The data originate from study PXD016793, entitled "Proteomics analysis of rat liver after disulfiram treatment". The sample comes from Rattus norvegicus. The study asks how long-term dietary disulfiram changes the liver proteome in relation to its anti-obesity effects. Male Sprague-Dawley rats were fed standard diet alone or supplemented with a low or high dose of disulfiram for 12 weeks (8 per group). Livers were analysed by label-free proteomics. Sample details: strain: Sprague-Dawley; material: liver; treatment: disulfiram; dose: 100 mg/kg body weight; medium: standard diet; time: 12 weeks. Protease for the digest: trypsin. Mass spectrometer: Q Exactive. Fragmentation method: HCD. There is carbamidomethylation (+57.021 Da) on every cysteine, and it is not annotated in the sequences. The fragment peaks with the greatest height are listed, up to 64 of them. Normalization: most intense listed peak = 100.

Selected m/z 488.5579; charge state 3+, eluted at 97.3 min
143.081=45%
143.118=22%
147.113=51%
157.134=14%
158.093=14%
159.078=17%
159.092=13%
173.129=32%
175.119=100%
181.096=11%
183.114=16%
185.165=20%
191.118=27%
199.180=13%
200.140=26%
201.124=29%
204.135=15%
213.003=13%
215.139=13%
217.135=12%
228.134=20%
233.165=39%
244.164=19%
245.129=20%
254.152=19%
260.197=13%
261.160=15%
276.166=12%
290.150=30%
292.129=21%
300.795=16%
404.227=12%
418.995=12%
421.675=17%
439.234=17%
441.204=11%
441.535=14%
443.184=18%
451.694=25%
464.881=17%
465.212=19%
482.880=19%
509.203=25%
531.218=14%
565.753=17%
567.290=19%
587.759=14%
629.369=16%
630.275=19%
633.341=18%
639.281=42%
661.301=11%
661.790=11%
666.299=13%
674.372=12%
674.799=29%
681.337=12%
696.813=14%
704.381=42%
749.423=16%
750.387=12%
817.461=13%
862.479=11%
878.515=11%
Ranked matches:
  AAFIDNLNQYTR + a calcium ion in place of two protons (+37.947 Da) (site open) (confidence 90%)
Neutral mass: 1462.652 Da
Peak annotations:
175.12	y1
143.08	b2
290.15	b3
465.21	y11³⁺ 13C
482.88	precursor-NH3³⁺
567.29	y4
439.23	y3
464.88	y11³⁺
531.22	y8²⁺
158.09	y1-NH3
587.76	y9²⁺
696.81	y11²⁺
681.34	y5
276.17	y2
661.30	y10²⁺